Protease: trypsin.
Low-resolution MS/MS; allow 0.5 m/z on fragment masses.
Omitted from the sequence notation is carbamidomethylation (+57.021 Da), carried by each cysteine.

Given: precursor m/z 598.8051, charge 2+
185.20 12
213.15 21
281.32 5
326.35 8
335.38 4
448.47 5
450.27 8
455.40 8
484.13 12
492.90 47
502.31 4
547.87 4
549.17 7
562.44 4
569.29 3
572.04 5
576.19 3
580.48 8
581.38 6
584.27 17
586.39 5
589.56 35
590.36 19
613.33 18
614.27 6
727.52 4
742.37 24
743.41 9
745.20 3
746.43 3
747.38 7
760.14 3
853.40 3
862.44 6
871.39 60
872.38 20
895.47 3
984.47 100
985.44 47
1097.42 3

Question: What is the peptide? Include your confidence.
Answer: VLIEEYDTSK
Confidence: 99%

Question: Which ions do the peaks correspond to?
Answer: 185.20 [a2+], 213.15 [b2+], 326.35 [b3+], 335.38 [y3+], 450.27 [y4+], 455.40 [b4+], 492.90 [y8++], 584.27 [b5+], 589.56 [precursor-H2O++], 613.33 [y5+], 614.27 [y5+ isotope], 742.37 [y6+], 743.41 [y6+ isotope], 747.38 [b6+], 853.40 [y7-H2O+], 862.44 [b7+], 871.39 [y7+], 872.38 [y7+ isotope], 984.47 [y8+], 985.44 [y8+ isotope], 1097.42 [y9+]

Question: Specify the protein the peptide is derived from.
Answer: Adenylate cyclase type 9 (A0A8W8LAS6), residues 472 to 481; it is shared, with other genes numbering 1.